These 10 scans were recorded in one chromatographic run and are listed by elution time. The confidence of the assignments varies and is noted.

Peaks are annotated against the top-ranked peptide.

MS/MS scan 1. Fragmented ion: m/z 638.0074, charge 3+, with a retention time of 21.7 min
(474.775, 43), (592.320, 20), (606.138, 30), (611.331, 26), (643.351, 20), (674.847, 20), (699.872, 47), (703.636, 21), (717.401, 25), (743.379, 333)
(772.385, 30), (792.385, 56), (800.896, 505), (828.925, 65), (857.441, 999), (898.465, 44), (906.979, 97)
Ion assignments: y15²⁺ 857.44; y14²⁺ 800.90; y13²⁺ 743.38; y16²⁺ 906.98; y14-NH3²⁺ 792.39; y12²⁺ 699.87; y16-NH3²⁺ 898.47; y10²⁺ 592.32
Rank 1: VVIDSNTGRSK[+57.0215]GYGFVR
Confidence in the match: very weak, 35%
Runners-up: none
Neutral mass: 1911.000 Da

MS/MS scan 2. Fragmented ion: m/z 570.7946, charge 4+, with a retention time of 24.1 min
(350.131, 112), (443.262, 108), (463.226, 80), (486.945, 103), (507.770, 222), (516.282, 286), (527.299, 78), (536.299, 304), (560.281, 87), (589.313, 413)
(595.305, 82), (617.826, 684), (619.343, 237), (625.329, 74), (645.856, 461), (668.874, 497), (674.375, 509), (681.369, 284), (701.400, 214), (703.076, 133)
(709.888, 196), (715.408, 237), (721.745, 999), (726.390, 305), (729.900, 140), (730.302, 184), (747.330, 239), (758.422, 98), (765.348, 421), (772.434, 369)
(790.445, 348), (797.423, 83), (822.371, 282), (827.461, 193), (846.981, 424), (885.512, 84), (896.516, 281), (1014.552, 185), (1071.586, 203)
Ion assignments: y11²⁺ 617.83; y12²⁺ 674.38; b6 765.35; y7 772.43; y10²⁺ 536.30; y5 516.28; b6-H2O 747.33; y6 701.40; y10 1071.59; y13²⁺ 709.89; y9 1014.55; y8²⁺ 443.26; y14²⁺ 758.42; y8 885.51; y10-H2O²⁺ 527.30
Rank 1: EKYETNPALYGELAK[+57.0215]GQSPK
Confidence in the match: moderate, 70%
Runners-up: none
Neutral mass: 2279.149 Da

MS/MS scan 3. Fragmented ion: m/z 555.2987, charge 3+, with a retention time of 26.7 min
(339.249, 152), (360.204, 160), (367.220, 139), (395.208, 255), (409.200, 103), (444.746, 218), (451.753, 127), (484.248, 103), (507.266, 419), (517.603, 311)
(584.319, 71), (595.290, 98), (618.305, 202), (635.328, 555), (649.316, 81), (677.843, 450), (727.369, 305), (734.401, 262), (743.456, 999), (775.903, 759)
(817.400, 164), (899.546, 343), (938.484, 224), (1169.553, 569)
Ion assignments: y14²⁺ 775.90; y10 1169.55; y5 635.33; y12²⁺ 677.84; y4 507.27; y14³⁺ 517.60; y13²⁺ 727.37; y6 734.40; y8 938.48; y5-NH3 618.31; y3 360.20; y11²⁺ 649.32
Rank 1: IPVGKGC[+71.0371]GFVQFANR
Confidence in the match: moderate, 75%
Runners-up: none
Neutral mass: 1662.874 Da

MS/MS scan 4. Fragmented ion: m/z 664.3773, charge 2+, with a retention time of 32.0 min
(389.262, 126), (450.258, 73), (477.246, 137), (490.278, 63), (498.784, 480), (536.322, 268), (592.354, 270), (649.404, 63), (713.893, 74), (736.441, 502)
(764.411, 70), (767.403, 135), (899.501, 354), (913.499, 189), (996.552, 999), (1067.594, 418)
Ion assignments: y8 996.55; y6 736.44; y8²⁺ 498.78; y9 1067.59; y7 899.50; y4 536.32; y7²⁺ 450.26; y8-NH3²⁺ 490.28; y5 649.40
Rank 1: LFAPYSIFK[+57.0215]GK
Confidence in the match: moderate, 65%
Runners-up: LFAPYSIFKGK[+57.0215], very weak, 5%
Neutral mass: 1326.740 Da

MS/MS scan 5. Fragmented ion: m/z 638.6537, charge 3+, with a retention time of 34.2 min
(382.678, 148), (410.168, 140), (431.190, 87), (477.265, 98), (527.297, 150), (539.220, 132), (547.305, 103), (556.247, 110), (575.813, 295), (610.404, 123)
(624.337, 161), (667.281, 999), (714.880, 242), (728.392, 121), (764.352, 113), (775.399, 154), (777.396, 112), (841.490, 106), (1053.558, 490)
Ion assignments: b6 667.28; y9 1053.56; y10²⁺ 575.81; y11²⁺ 624.34; b5 539.22; y6 728.39; y7 841.49; b8²⁺ 431.19
Rank 1: [+57.0215]-GSAHEQPPPDLASYLFK
Confidence in the match: very weak, 20%
Runners-up: GSAHE[+57.0215]QPPPDLASYLFK, very weak, 10%; GSAH[+57.0215]EQPPPDLASYLFK, very weak, 5%
Neutral mass: 1912.939 Da

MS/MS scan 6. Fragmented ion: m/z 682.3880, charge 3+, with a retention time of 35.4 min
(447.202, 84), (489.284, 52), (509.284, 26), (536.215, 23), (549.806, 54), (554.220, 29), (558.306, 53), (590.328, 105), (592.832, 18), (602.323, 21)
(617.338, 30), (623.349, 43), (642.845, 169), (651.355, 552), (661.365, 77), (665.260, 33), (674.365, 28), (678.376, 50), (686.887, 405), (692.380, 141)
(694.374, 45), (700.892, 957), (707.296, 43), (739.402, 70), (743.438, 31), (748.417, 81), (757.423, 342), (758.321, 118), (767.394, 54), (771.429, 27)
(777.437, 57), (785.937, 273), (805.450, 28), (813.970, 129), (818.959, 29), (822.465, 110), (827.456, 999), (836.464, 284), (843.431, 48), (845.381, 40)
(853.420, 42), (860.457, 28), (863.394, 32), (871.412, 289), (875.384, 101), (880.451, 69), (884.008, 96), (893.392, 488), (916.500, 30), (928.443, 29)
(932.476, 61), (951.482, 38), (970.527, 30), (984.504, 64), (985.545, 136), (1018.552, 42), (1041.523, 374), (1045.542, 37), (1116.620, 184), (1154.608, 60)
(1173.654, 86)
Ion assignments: b17-H2O²⁺ 827.46; b14²⁺ 700.89; b13²⁺ 651.36; b15²⁺ 757.42; b17²⁺ 836.46; b16²⁺ 785.94; b10 1116.62; b13-NH3²⁺ 642.85; b14-NH3²⁺ 692.38; b18-H2O²⁺ 884.01; b11 1173.65; b15-H2O²⁺ 748.42; b16-NH3²⁺ 777.44; b10-H2O²⁺ 549.81; b8 916.50; b5 617.34; b6 674.37; b9²⁺ 509.28
Rank 1: FAIREGGK[+57.0215]TVGAGVIGTILE
Confidence in the match: weak, 60%
Runners-up: [+57.0215]-FAIREGGKTVGAGVIGTILE, very weak, 5%; FAIRE[+57.0215]GGKTVGAGVIGTILE, very weak, 5%
Neutral mass: 2044.142 Da

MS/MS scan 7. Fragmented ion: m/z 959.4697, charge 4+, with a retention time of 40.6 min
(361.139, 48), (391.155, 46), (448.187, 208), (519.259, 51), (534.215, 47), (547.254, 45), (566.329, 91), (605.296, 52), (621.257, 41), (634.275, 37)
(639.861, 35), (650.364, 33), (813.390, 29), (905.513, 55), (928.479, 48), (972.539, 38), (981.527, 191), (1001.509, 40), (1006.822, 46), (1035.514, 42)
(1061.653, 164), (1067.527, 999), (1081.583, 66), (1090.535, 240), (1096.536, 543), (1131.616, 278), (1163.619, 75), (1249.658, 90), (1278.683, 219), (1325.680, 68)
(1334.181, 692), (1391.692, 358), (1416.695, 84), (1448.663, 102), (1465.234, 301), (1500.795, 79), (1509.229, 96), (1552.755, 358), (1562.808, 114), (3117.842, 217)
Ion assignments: y30³⁺ 1067.53; y25²⁺ 1334.18; y31³⁺ 1096.54; y26²⁺ 1391.69; y27²⁺ 1465.23; y10 1131.62; y11 1278.68; b4 448.19; y18²⁺ 981.53; y25-NH3²⁺ 1325.68; y20²⁺ 1081.58; y8 905.51; a5 519.26; b5 547.25
Rank 1: DFQGVSPSSFDGNGNYSIGVKDQGVFPEIRFDAVGK via the M+1 peak
Confidence in the match: strong, 90%
Runners-up: none
Cleavages seen: 11 of 35; Protein's organism: Arabidopsis thaliana; Neutral mass: 3833.850 Da (M+1 peak)

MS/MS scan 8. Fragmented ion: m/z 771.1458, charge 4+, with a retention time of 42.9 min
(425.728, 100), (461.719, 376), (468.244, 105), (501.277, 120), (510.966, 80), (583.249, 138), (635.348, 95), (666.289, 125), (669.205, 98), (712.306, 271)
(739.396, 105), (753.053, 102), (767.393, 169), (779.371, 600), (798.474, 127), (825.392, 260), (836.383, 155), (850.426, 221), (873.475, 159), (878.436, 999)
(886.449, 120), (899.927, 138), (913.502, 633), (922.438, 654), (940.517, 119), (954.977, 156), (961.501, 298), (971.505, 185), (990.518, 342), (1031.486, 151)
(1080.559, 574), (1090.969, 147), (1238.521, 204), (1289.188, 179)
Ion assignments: no assignments
Rank 1: no peptide assigned
Neutral mass: 3080.554 Da

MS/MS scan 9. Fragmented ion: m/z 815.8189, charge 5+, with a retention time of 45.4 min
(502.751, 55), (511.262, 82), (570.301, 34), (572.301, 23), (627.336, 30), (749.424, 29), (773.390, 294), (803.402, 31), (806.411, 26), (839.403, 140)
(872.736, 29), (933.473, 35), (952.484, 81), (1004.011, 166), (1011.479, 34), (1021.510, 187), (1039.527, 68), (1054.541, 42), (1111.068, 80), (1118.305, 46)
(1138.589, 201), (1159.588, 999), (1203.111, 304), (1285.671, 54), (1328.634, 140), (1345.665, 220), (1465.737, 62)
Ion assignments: y20²⁺ 1159.59; y21²⁺ 1203.11; y20³⁺ 773.39; y24²⁺ 1345.67; b11 1138.59; b10-H2O 1021.51; y17²⁺ 1004.01; b8 839.40; y11 1328.63; b10-H2O²⁺ 511.26; b9 952.48; y19²⁺ 1111.07; b10 1039.53; b12 1285.67; y8-H2O 933.47; b5 570.30; y6 749.42
Rank 1: RAVENGPDLSVFVGDLSPDVTDVLLHETFSDRYPSVK via the M+1 peak
Confidence in the match: strong, 90%
Runners-up: none
Cleavages seen: 13 of 36; Neutral mass: 4074.058 Da (M+1 peak)

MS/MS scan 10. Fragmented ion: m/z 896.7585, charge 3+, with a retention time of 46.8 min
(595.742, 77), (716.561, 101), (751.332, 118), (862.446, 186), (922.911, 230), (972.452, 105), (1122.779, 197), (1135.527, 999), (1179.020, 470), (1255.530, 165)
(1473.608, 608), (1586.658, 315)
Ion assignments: y21²⁺ 1135.53; y13 1473.61; y22²⁺ 1179.02; y11 1255.53
Rank 1: FALSPTEVGSLISMGSKDSSEFFHD
Confidence in the match: weak, 60%
Runners-up: none
Neutral mass: 2687.254 Da

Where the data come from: Sample organism: Arabidopsis thaliana. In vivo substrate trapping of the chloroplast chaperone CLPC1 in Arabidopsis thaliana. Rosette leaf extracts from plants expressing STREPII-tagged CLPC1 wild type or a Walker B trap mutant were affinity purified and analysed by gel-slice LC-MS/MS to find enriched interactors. Strep-Tactin XT affinity purification, SDS-PAGE, 6 gel slices per lane, in-gel trypsin digestion, nanoLC C18 100 min gradient, Q Exactive data-dependent MS/MS. Conditions of this sample: material: rosette leaf, StrepTactin affinity eluate. The proteins underwent trypsin digestion. Mass spectrometer used: Q Exactive.